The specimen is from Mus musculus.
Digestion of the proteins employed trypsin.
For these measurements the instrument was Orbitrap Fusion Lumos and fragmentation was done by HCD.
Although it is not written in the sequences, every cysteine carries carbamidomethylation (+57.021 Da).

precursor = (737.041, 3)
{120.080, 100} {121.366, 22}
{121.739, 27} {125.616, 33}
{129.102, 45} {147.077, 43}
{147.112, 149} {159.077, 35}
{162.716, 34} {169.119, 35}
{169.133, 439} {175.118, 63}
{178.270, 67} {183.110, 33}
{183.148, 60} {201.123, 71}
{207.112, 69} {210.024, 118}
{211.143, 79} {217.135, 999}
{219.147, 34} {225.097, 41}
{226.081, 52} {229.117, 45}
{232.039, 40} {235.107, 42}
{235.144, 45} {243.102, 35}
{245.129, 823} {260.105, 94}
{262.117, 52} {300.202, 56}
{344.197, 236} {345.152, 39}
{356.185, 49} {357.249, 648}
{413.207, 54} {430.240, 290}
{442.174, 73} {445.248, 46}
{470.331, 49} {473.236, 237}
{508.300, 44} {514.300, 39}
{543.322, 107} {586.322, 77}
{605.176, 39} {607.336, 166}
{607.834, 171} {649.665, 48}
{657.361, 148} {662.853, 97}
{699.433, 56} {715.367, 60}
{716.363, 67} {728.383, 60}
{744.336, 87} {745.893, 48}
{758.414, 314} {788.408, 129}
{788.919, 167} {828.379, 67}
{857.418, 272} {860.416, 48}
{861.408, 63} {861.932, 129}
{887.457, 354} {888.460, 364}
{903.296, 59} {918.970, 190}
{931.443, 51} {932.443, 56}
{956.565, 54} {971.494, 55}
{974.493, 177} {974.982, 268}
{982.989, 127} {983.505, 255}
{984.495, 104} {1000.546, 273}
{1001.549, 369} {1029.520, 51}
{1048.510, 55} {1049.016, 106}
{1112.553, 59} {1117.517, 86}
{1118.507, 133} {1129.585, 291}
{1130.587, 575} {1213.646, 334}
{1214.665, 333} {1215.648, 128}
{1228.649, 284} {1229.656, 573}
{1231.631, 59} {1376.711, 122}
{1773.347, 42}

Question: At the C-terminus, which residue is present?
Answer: K = lysine.

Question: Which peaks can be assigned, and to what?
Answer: 147.112 y1+, 357.249 y3+, 470.331 y4+, 699.433 y6+, 956.565 y8+, 1213.646 y10+, 607.336 y10++, 788.408 y13++, 861.932 y14++, 918.970 y15++, 982.989 y16++, 1048.510 y17++, 245.129 b2+, 129.102 y1-H2O+, 662.853 y11-NH3++, 974.493 y16-NH3++, 217.135 a2+, 120.080 Imm-F, 607.834 y10++ 13C, 1049.016 y17++ 13C

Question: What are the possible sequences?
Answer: IMQNFSFQPCKETQIPLK
ID confidence: 99%
Likely interfering peptide: PFVELETNLPASR (2+, m/z 736.89): 175.118 y1+, 430.240 y4+, 473.236 b4+, 543.322 y5+, 586.322 b5+, 657.361 y6+, 758.414 y7+, 1228.649 y11+